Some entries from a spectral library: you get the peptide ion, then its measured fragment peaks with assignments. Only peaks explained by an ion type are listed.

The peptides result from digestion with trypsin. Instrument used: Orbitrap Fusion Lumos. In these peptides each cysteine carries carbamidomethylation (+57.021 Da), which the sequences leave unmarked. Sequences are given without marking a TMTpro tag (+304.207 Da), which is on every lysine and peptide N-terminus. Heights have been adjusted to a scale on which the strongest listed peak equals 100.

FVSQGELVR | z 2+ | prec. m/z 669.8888
175.119[64] "y1";
257.161[18] "y2-NH3";
274.187[10] "y2";
300.154[8] "internal GEL";
305.214[23] "intact tag";
387.270[44] "y3";
402.162[10] "internal SQGE";
424.288[23] "a1";
452.283[47] "b1";
551.352[50] "b2";
573.335[14] "y5";
660.882[9] "parent-H2O++";
661.375[9] "parent-NH3++";
701.394[15] "y6";
766.438[25] "b4";
771.398[7] "y7-NH3";
788.424[45] "y7";
823.461[25] "b5";
887.495[49] "y8";
924.513[12] "a6";
952.505[100] "b6";
1037.594[7] "a7";
1065.586[39] "b7"
How sure: near certain

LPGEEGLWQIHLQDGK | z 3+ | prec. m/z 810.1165
159.091[40] "immonium W";
223.155[8] "internal IH-CO";
251.149[15] "internal IH";
305.213[38] "intact tag";
315.145[13] "internal WQ";
390.303[27] "a1";
413.166[6] "internal PGEE";
418.298[100] "b1";
451.319[9] "y1";
494.235[6] "internal HLQD";
501.287[26] "y6++";
508.341[52] "y2";
557.831[8] "y7++";
623.368[31] "y3";
734.401[13] "y4-NH3";
751.433[71] "y4";
782.925[15] "b11++";
830.456[13] "b5";
864.510[49] "y5";
887.477[31] "b6";
972.562[8] "a7";
1000.562[69] "b7";
1006.029[26] "y15++";
1114.654[12] "y7";
1186.643[16] "b8";
1242.708[5] "y8";
1314.699[19] "b9";
1427.787[15] "b10";
1428.782[16] "y9"
How sure: near certain

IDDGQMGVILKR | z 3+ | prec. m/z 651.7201
175.118[86] "y1";
305.214[77] "intact tag";
390.304[33] "a1";
418.298[83] "b1";
533.325[83] "b2";
590.393[40] "y2-NH3";
648.351[100] "b3";
703.479[28] "y3-NH3";
705.374[27] "b4";
710.914[76] "y10++";
711.420[80] "y10++ 13C";
768.427[51] "y11++";
833.429[75] "b5";
989.678[55] "y6";
1021.497[40] "b7";
1120.555[35] "b8";
1120.718[34] "y7";
1233.649[33] "b9";
1305.789[23] "y9";
1535.853[51] "y11"
How sure: near certain

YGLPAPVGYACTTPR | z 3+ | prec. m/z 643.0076
136.076[5] "immonium Y";
141.102[3] "internal PA-CO";
169.097[4] "internal PA";
169.133[21] "internal PV-CO";
197.128[7] "internal PV";
221.092[1] "internal GY";
254.149[8] "internal PVG";
255.144[5] "y2-NH3";
272.171[7] "y2";
305.214[2] "intact tag";
356.192[1] "y3-NH3";
373.219[3] "y3";
417.213[2] "internal PVGY";
440.283[4] "a1";
468.279[10] "b1";
474.266[6] "y4";
525.300[37] "b2";
561.273[8] "y10++";
610.388[19] "a3";
634.297[14] "y5";
638.384[100] "b3";
705.334[19] "y6";
735.435[7] "b4";
778.479[10] "a5";
806.473[48] "b5";
868.397[15] "y7";
908.393[1] "y8-NH3";
925.419[71] "y8";
1002.596[1] "b7";
1024.487[20] "y9";
1059.618[2] "b8";
1121.539[34] "y10";
1192.570[3] "y11";
1289.633[1] "y12"
How sure: near certain